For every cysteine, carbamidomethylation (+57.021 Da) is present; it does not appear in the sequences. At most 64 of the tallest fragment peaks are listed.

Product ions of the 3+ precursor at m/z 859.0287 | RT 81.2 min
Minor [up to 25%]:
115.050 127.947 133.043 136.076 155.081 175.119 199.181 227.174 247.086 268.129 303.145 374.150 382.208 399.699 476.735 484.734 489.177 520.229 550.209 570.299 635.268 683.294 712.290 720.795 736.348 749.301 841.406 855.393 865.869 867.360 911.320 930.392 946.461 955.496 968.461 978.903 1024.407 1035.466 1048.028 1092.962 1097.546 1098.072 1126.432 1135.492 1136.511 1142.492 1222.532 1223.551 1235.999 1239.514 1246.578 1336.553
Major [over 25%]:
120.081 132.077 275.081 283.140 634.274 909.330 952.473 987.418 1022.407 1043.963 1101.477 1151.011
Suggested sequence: NCVDINECVLNSLLCDNGQCR with a sodium ion in place of a proton (+21.982 Da) (unlocalised) (90%)
From protein: Fibrillin-1 (Fbn1, A6HPX0)
Neutral mass: 2574.064 Da
Assignments:
133.043,immonium C(cam)
175.119,y1
199.181,int(LL-CO)
227.174,int(LL)
247.086,a2
275.081,b2
374.150,b3
489.177,b4
520.229,y4
634.274,y5
749.301,y6
909.330,y7
930.392,y15^2
978.903,y16-NH3^2
987.418,y16^2
1022.407,y8
1043.963,y17^2
1092.962,y18-NH3^2
1101.477,y18^2
1126.432,b9
1135.492,y9
1142.492,y19-NH3^2
1151.011,y19^2
1222.532,y10
1239.514,b10
1336.553,y11

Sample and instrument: Sample: Rattus norvegicus. The proteins underwent trypsin digestion. Fragmentation: HCD; instrument: Orbitrap Fusion.